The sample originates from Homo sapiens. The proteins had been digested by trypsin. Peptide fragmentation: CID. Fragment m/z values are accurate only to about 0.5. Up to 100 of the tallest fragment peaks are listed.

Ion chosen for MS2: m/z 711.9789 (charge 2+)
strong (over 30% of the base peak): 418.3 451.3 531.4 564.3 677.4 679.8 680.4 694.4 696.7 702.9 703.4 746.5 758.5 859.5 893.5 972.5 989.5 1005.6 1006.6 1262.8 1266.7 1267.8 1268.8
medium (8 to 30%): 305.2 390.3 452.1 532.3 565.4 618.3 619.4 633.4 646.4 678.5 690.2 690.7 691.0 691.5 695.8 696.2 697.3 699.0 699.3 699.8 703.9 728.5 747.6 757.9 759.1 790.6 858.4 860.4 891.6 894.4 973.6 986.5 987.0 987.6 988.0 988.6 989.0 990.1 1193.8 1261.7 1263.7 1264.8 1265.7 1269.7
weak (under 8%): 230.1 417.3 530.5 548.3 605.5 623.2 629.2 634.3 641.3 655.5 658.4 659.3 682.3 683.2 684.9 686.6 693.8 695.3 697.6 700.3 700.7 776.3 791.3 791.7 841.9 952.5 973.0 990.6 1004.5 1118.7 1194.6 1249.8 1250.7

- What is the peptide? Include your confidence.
  1) [+304.2071]-LNTIIIK[+304.2071] (probable)
2) [+304.2071]-LNTLLIK[+304.2071] (outside chance)
I/L variants: identical fragment masses.

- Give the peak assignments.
  390.3 → a(1)
418.3 → b(1)
451.3 → y(1)
452.1 → y(1) M+1
532.3 → b(2)
564.3 → y(2)
565.4 → y(2) M+1
605.5 → a(3)
633.4 → b(3)
634.3 → b(3) M+1
677.4 → y(3)
678.5 → y(3) M+1
702.9 → parent-18^2
746.5 → b(4)
747.6 → b(4) M+1
790.6 → y(4)
859.5 → b(5)
860.4 → b(5) M+1
891.6 → y(5)
972.5 → b(6)
987.6 → y(6)-18
988.6 → y(6)-17
1005.6 → y(6)
1006.6 → y(6) M+1

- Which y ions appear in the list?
  y1, y2, y3, y4, y5 and y6.